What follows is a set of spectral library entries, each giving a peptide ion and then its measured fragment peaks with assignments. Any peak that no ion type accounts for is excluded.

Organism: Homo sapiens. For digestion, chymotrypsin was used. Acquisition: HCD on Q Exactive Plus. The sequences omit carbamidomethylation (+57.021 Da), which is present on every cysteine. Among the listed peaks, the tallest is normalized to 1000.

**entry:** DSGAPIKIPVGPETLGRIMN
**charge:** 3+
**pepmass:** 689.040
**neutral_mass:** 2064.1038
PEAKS
1396.7610(81) y13;
1283.6763(880) y12;
1266.6531(190) y12-NH3;
1087.5547(257) y10;
1035.5846(131) b11;
1030.5367(152) y9;
978.5607(195) b10;
933.4819(153) y8;
867.9986(351) y16^2+;
859.4898(96) y16-NH3^2+;
804.4387(435) y7;
787.4058(98) y7-NH3;
782.4391(333) b8;
762.9310(91) y14^2+;
703.3900(321) y6;
648.4441(109) int(PIKIPV);
642.3413(226) y12^2+;
590.3072(744) y5;
515.7707(195) y9^2+;
506.7647(118) y9-H2O^2+;
452.3227(604) int(PIKI);
339.2380(439) int(PIK);
331.1242(457) b4;
303.1289(161) a4;
284.1232(81) int(GPE);
264.1011(68) y2;
260.0870(795) b3;
242.0767(1000) b3-H2O;
227.1019(140) int(PE);
211.1436(190) int(PI);
203.0658(149) b2;
199.1072(87) int(PE-CO);
197.1284(74) int(PV);
185.0551(249) b2-H2O;
183.1490(161) int(PI-CO);
175.0712(150) a2;
169.1330(94) int(PV-CO);
155.0811(114) int(GP);
133.0605(243) y1;
127.0865(97) int(GP-CO);
104.0530(67) imm(M)
Probability correct: 0.99